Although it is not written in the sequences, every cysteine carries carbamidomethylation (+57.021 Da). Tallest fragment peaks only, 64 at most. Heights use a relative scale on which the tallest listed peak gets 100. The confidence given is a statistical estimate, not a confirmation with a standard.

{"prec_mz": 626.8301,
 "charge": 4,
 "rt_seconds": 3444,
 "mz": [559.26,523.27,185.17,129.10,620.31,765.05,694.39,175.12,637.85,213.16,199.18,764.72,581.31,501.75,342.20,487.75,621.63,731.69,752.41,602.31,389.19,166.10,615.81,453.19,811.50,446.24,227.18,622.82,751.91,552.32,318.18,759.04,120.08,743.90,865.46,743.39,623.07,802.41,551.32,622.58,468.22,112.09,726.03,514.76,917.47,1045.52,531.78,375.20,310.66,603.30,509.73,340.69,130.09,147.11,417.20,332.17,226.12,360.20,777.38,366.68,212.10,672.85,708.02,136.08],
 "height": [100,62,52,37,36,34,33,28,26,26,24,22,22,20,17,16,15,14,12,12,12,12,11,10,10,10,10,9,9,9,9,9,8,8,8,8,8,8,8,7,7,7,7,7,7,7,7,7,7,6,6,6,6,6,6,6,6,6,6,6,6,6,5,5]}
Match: VIVAIENPQDIIVQSARPYGQR with a potassium ion in place of a proton (+37.956 Da); the site is not settled
Probability: 0.90
Measured neutral mass: 2503.291 Da
Marked peaks: [(523.27, "y4"), (185.17, "a2"), (620.31, "y5"), (765.05, "y20^3 iso1"), (694.39, "y12^2"), (175.12, "y1"), (637.85, "y11^2"), (213.16, "b2"), (199.18, "int(II-CO)"), (764.72, "y20^3"), (581.31, "y10^2"), (342.20, "int(DII)"), (731.69, "y19^3"), (752.41, "y13^2 iso1"), (227.18, "int(II)"), (751.91, "y13^2"), (743.90, "y13-NH3^2 iso1"), (743.39, "y13-NH3^2"), (802.41, "y21^3"), (622.58, "p-NH3^4"), (112.09, "imm R-NH3"), (917.47, "y8-NH3"), (1045.52, "y9-NH3"), (531.78, "y9^2"), (310.66, "y5^2"), (603.30, "y5-NH3"), (226.12, "int(PQ)"), (360.20, "y3"), (777.38, "b7"), (212.10, "int(NP)"), (708.02, "y18^3"), (136.08, "imm Y")]

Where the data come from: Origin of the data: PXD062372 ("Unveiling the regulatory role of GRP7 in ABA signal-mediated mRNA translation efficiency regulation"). Sample species: Arabidopsis thaliana. Anti-FLAG immunoprecipitation from three-day-old seedlings; elution in SDS buffer, Coomassie gel, in-gel DTT reduction, iodoacetamide alkylation, trypsin digestion, acetonitrile peptide extraction; nanoLC-MS/MS on Q Exactive. The sample: material: seedlings, 3 days old; strain: Col-0; genotype: pACTIN2::FLAG-eL18y transgenic; extract: anti-FLAG immunoprecipitate; method: in-gel digest, nanoLC-MS/MS Q Exactive. The protein sample was treated with trypsin for digestion. The data were collected using HCD fragmentation.